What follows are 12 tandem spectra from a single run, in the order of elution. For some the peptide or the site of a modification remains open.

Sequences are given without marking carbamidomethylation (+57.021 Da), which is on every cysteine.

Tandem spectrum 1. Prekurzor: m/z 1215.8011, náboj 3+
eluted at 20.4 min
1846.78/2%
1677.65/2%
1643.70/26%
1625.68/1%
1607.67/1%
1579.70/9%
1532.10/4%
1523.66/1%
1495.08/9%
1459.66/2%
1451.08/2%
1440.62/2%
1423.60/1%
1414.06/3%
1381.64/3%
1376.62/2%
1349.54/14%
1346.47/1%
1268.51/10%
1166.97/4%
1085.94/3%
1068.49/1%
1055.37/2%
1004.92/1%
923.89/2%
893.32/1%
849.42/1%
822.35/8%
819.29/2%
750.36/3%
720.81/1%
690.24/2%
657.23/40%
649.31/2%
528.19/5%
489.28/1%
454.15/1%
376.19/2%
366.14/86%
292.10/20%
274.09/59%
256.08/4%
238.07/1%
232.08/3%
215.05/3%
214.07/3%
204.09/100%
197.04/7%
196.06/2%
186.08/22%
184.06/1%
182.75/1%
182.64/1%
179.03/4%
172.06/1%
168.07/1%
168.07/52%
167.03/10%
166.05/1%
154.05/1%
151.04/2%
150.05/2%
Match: M(ox)DGASN(HexNAc4Hex5NeuAc2)VTCINSR, probability 0.90
Molecular formula: C138H229N25O84S2
Theoretical neutral mass: 3644.3858 Da
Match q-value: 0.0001
Fragment assignments: {"168.07": "HexNAc-2H2O", "186.08": "HexNAc-H2O", "204.09": "HexNAc", "274.09": "NeuAc-H2O", "292.10": "NeuAc", "366.14": "HexHexNAc", "376.19": "y3+", "489.28": "y4+", "528.19": "Hex2HexNAc", "649.31": "y5+", "657.23": "HexHexNAcNeuAc", "720.81": "Y0++", "750.36": "y6+", "822.35": "Y1++", "849.42": "y7+", "923.89": "Y2++", "1004.92": "Y3++", "1085.94": "Y4++", "1166.97": "Y5++", "1440.62": "Y0+", "1643.70": "Y1+", "1846.78": "Y2+"}

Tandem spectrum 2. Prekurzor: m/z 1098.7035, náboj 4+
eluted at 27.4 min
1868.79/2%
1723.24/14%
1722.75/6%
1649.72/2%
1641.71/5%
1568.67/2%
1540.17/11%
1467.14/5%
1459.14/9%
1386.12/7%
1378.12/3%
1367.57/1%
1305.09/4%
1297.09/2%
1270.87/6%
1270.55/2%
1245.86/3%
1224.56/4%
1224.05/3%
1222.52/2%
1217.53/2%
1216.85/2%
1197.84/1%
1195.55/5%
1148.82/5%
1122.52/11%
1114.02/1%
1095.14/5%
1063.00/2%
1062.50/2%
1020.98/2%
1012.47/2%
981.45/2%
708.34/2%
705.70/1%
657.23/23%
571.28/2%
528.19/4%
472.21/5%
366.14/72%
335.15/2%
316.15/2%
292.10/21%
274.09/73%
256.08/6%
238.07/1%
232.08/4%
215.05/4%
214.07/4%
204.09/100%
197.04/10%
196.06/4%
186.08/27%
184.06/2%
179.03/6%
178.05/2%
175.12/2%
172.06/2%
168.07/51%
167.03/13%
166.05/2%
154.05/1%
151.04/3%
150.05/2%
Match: LSDLSIN(HexNAc4Hex5Fuc1NeuAc2)STECLHVHCR, probability 0.90
Molecular formula: C173H283N33O94S2
Theoretical neutral mass: 4390.7820 Da
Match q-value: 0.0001
Fragment assignments: {"168.07": "HexNAc-2H2O", "175.12": "y1+", "186.08": "HexNAc-H2O", "204.09": "HexNAc", "274.09": "NeuAc-H2O", "292.10": "NeuAc", "316.15": "b3+", "335.15": "y2+", "366.14": "HexHexNAc", "472.21": "y3+", "528.19": "Hex2HexNAc", "571.28": "y4+", "657.23": "HexHexNAcNeuAc", "708.34": "y5+", "981.45": "y7+", "1020.98": "Y0++", "1122.52": "Y1++", "1195.55": "Y1+Fuc++", "1224.05": "Y2++", "1224.56": "Y2++ iso1", "1297.09": "Y2+Fuc++", "1305.09": "Y3++", "1386.12": "Y4++", "1467.14": "Y5++"}

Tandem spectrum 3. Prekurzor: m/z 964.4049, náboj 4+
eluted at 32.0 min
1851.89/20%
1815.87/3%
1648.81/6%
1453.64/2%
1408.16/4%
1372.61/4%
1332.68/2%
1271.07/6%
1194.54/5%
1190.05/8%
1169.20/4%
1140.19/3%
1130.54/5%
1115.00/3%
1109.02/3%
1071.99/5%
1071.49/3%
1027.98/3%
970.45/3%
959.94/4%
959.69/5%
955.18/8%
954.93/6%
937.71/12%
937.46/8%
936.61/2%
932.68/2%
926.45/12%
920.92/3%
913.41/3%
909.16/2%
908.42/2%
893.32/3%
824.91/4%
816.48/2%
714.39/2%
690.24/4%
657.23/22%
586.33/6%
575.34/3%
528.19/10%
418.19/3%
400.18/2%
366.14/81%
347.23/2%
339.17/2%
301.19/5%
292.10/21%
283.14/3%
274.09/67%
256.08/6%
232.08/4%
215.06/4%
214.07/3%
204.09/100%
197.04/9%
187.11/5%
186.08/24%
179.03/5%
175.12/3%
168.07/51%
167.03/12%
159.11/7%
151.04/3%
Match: N(HexNAc4Hex5NeuAc2)TTCQDLQIEVTVK isolated at M+1, probability 0.90
Molecular formula: C152H253N25O87S
Theoretical neutral mass: 3852.5862 Da
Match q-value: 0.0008
Fragment assignments: {"168.07": "HexNAc-2H2O", "186.08": "HexNAc-H2O", "204.09": "HexNAc", "274.09": "NeuAc-H2O", "292.10": "NeuAc", "347.23": "y3+", "366.14": "HexHexNAc", "528.19": "Hex2HexNAc", "575.34": "y5+", "657.23": "HexHexNAcNeuAc", "816.48": "y7+", "824.91": "Y0++", "926.45": "Y1++", "1027.98": "Y2++", "1109.02": "Y3++", "1190.05": "Y4++", "1271.07": "Y5++", "1332.68": "y11+", "1648.81": "Y0+", "1851.89": "Y1+"}

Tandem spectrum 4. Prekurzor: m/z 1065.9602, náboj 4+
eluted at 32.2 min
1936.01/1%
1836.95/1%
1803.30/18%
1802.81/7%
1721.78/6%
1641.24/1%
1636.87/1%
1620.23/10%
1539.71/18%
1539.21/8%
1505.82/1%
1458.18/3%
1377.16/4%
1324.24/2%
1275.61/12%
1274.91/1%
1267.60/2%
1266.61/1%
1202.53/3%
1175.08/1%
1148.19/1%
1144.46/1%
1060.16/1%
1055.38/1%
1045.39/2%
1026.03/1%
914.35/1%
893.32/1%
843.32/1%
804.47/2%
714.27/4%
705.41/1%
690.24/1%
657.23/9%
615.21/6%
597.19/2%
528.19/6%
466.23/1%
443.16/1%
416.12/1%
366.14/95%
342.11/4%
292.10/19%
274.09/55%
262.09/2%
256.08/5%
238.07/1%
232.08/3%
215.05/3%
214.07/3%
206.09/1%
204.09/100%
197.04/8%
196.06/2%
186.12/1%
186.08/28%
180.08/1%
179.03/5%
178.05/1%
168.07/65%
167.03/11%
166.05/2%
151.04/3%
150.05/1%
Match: LAGKPTHVN(HexNAc4Hex5NeuAc1)VSVVMAEVDGTCY, probability 0.90
Molecular formula: C174H282N32O86S2
Theoretical neutral mass: 4259.8118 Da
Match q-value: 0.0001
Fragment assignments: {"168.07": "HexNAc-2H2O", "186.08": "HexNAc-H2O", "186.12": "int(GK)", "204.09": "HexNAc", "262.09": "int(TC)", "274.09": "NeuAc-H2O", "292.10": "NeuAc", "342.11": "y2+", "366.14": "HexHexNAc", "443.16": "y3+", "528.19": "Hex2HexNAc", "597.19": "y5-H2O+", "615.21": "y5+", "657.23": "HexHexNAcNeuAc", "705.41": "b7+", "714.27": "y6+", "804.47": "b8+", "843.32": "y7+", "914.35": "y8+", "1045.39": "y9+", "1144.46": "y10+", "1275.61": "Y1++", "1377.16": "Y2++", "1458.18": "Y3++", "1539.21": "Y4++", "1539.71": "Y4++ iso1", "1620.23": "Y5++"}

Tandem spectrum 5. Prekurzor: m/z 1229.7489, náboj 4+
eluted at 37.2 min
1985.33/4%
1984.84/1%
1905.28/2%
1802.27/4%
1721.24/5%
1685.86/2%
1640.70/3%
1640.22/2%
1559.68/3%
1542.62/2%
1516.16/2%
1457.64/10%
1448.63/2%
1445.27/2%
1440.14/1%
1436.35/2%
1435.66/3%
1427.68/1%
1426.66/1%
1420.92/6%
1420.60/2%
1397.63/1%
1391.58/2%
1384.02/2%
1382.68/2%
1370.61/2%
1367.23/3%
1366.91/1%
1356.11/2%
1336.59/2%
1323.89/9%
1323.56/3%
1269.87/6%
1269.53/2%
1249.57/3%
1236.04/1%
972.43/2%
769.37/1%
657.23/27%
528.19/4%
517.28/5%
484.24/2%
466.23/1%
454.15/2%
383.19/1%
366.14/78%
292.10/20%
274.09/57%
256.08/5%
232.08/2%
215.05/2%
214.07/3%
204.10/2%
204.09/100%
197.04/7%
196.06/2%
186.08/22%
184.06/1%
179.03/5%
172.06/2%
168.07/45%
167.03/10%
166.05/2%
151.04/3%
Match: not identified

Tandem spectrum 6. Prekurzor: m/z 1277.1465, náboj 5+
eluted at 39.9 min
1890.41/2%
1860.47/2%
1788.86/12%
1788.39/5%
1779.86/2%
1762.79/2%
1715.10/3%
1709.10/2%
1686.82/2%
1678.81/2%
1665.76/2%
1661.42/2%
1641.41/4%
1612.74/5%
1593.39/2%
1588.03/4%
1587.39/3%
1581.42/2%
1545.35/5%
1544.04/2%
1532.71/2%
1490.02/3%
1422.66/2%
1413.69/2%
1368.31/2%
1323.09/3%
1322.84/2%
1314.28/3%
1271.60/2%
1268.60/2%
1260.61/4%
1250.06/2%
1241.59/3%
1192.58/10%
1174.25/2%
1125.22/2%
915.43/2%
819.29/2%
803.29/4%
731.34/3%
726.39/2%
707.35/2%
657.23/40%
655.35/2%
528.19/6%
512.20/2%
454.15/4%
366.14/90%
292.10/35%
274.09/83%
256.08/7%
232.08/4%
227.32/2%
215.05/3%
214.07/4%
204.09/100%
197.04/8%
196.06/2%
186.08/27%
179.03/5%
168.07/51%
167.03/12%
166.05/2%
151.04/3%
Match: no peptide assigned

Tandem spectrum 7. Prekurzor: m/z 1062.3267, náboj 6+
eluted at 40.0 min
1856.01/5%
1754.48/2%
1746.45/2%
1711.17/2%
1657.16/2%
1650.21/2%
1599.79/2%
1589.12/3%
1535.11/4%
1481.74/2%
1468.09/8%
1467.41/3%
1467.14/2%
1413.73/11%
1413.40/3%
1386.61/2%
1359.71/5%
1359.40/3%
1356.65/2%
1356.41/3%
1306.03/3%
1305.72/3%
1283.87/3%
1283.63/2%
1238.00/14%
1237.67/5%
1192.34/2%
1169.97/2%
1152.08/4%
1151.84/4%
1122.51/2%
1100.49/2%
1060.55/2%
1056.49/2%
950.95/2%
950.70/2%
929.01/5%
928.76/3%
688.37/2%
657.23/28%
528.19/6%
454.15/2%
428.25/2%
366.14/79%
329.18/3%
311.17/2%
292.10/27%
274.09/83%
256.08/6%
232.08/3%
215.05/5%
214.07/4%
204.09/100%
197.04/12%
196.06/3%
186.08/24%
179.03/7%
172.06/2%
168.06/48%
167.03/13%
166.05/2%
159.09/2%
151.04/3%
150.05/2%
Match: no peptide assigned

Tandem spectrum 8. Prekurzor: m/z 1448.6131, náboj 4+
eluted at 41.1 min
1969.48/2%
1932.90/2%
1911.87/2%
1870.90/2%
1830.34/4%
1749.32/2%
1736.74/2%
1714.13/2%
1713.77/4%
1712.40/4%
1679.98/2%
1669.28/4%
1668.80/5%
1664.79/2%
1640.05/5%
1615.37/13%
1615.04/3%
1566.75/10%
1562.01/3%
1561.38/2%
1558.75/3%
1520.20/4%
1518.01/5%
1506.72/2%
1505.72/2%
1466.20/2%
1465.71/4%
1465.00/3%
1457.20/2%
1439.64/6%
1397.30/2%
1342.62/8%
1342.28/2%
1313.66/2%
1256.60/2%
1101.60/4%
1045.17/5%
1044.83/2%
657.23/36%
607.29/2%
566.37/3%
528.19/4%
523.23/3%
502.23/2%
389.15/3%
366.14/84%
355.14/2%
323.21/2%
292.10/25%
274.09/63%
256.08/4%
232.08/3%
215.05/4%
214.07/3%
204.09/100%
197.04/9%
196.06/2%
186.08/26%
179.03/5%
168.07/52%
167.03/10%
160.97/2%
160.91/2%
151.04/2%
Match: ICDLLVANNHFAHFFAPQN(HexNAc5Hex6NeuAc3)LTNMNK isolated at M+1, probability 0.90
Molecular formula: C240H373N45O115S2
Theoretical neutral mass: 5789.4164 Da
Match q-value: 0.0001
Fragment assignments: {"168.07": "HexNAc-2H2O", "186.08": "HexNAc-H2O", "204.09": "HexNAc", "274.09": "NeuAc-H2O", "292.10": "NeuAc", "366.14": "HexHexNAc", "389.15": "b3+", "502.23": "b4+", "528.19": "Hex2HexNAc", "607.29": "y5+", "657.23": "HexHexNAcNeuAc", "1044.83": "Y1+++", "1045.17": "Y1+++ iso1", "1505.72": "b13+", "1506.72": "b13+ iso1", "1566.75": "Y1++", "1749.32": "Y3++", "1830.34": "Y4++", "1870.90": "b16+"}

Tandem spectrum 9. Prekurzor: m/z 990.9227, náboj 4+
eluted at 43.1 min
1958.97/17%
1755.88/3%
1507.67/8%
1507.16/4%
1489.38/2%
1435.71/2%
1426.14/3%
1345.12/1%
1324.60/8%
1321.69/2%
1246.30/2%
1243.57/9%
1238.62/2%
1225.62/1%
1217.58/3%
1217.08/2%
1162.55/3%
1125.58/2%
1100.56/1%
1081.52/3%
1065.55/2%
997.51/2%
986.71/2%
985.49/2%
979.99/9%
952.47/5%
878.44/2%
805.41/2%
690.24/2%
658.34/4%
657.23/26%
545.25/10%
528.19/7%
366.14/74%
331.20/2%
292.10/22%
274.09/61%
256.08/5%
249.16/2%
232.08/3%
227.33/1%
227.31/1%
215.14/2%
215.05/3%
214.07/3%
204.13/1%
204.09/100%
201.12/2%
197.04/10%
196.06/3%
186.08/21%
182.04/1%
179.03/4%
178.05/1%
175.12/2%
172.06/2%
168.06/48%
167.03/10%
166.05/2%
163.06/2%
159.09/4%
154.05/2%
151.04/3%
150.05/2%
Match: YLGN(HexNAc4Hex5NeuAc2)ATAIFFLPDEGK, probability 0.90
Molecular formula: C167H258N24O85
Theoretical neutral mass: 3959.6604 Da
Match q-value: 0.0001
Fragment assignments: {"168.06": "HexNAc-2H2O", "186.08": "HexNAc-H2O", "204.09": "HexNAc", "204.13": "y2+", "249.16": "a2+", "274.09": "NeuAc-H2O", "292.10": "NeuAc", "366.14": "HexHexNAc", "528.19": "Hex2HexNAc", "545.25": "y5+", "657.23": "HexHexNAcNeuAc", "658.34": "y6+", "805.41": "y7+", "878.44": "Y0++", "952.47": "y8+", "979.99": "Y1++", "1065.55": "y9+", "1081.52": "b10-NH3+", "1162.55": "Y3++", "1243.57": "Y4++", "1324.60": "Y5++", "1755.88": "Y0+", "1958.97": "Y1+"}

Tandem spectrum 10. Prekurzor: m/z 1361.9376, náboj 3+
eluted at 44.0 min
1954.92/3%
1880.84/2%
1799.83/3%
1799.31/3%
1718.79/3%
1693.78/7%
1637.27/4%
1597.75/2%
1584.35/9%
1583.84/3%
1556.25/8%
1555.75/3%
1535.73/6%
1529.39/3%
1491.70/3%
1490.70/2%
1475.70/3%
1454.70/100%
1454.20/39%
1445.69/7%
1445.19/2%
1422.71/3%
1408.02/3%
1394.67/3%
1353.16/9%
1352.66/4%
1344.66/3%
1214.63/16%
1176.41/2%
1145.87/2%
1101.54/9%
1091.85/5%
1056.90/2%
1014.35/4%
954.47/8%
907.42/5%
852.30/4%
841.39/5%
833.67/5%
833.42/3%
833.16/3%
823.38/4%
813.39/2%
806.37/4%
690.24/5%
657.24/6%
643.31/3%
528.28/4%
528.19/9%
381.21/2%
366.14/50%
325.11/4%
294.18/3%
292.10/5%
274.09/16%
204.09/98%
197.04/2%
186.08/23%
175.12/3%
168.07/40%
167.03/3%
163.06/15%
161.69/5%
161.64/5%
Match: ELCTISHIFIPAMGNITYDFSFK carrying about 1378 Da of N-glycan of unsettled composition, taking the precursor as the M+1 isotope peak, probability 0.90
Fragment assignments: {"168.07": "HexNAc-2H2O", "186.08": "HexNAc-H2O", "204.09": "HexNAc", "294.18": "y2+", "366.14": "HexHexNAc", "381.21": "y3+", "528.19": "Hex2HexNAc", "528.28": "y4+", "643.31": "y5+", "806.37": "y6+", "813.39": "a7+", "823.38": "b7-H2O+", "841.39": "b7+", "907.42": "y7+", "954.47": "b8+", "1101.54": "b9+", "1214.63": "b10+", "1352.66": "Y0++", "1353.16": "Y0++ iso1", "1454.20": "Y1++", "1454.70": "Y1++ iso1", "1490.70": "y13+", "1491.70": "y13+ iso1", "1555.75": "Y2++", "1556.25": "Y2++ iso1"}

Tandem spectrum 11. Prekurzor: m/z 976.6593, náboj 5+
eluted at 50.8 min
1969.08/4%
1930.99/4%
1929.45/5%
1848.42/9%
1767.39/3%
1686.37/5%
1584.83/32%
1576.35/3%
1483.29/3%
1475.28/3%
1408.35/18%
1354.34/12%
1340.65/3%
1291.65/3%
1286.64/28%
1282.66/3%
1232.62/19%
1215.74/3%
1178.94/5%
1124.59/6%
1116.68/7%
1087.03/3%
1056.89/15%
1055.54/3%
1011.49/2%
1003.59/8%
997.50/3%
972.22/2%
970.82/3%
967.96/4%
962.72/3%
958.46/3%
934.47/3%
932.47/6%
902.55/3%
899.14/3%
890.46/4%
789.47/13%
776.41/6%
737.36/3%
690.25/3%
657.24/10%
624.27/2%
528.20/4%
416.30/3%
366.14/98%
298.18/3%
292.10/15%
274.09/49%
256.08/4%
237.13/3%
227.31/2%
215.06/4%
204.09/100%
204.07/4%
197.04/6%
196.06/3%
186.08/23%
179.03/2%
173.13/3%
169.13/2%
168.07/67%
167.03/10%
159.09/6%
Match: VHN(HexNAc4Hex5NeuAc1)GSEILFSYFQDLVITLPFELRK, probability 0.90
Molecular formula: C213H332N38O91
Theoretical neutral mass: 4878.2520 Da
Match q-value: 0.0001
Fragment assignments: {"168.07": "HexNAc-2H2O", "186.08": "HexNAc-H2O", "204.09": "HexNAc", "237.13": "b2+", "274.09": "NeuAc-H2O", "292.10": "NeuAc", "366.14": "HexHexNAc", "416.30": "y3+", "528.20": "Hex2HexNAc", "624.27": "b6+", "657.24": "HexHexNAcNeuAc", "737.36": "b7+", "789.47": "y6+", "902.55": "y7+", "997.50": "b9+", "1003.59": "y8+", "1056.89": "Y1+++", "1116.68": "y9+", "1124.59": "Y2+++", "1215.74": "y10+", "1232.62": "Y4+++", "1286.64": "Y5+++", "1483.29": "Y0++", "1584.83": "Y1++", "1686.37": "Y2++", "1767.39": "Y3++", "1848.42": "Y4++", "1929.45": "Y5++", "1969.08": "y16+"}

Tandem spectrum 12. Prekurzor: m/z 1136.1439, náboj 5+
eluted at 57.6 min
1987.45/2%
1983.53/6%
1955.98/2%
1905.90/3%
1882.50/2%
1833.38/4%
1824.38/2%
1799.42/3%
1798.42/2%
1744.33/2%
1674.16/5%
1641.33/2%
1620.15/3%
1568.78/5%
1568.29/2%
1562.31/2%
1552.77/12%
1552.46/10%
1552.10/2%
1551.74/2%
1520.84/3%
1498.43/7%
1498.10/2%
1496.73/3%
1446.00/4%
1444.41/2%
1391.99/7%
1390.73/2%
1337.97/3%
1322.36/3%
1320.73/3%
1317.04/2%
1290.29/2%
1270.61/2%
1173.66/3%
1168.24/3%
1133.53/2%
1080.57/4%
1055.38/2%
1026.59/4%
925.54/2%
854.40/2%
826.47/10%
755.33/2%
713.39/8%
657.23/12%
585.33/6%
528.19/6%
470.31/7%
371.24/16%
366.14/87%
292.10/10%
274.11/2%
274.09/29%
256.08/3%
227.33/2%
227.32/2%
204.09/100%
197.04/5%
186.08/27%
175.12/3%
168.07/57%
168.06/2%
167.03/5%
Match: TEVSSNHVLIYLDKVSN(HexNAc4Hex5NeuAc1)QTLSLFFTVLQDVPVR isolated at M+1, probability 0.90
Molecular formula: C244H392N48O105
Theoretical neutral mass: 5674.6810 Da
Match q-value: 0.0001
Fragment assignments: {"168.07": "HexNAc-2H2O", "175.12": "y1+", "186.08": "HexNAc-H2O", "204.09": "HexNAc", "274.09": "NeuAc-H2O", "292.10": "NeuAc", "366.14": "HexHexNAc", "371.24": "y3+", "470.31": "y4+", "528.19": "Hex2HexNAc", "585.33": "y5+", "657.23": "HexHexNAcNeuAc", "713.39": "y6+", "755.33": "b7+", "826.47": "y7+", "854.40": "b8+", "925.54": "y8+", "1026.59": "y9+", "1080.57": "b10+", "1173.66": "y10+", "1320.73": "y11+", "1322.36": "Y1+++", "1498.10": "Y4+++", "1498.43": "Y4+++ iso1", "1520.84": "y13+", "1552.10": "Y5+++"}

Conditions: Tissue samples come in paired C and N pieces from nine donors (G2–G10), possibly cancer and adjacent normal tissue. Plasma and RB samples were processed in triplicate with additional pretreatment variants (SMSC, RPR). Experimental condition: material: plasma. Proteins were cut into peptides with trypsin. Fragmentation type: HCD.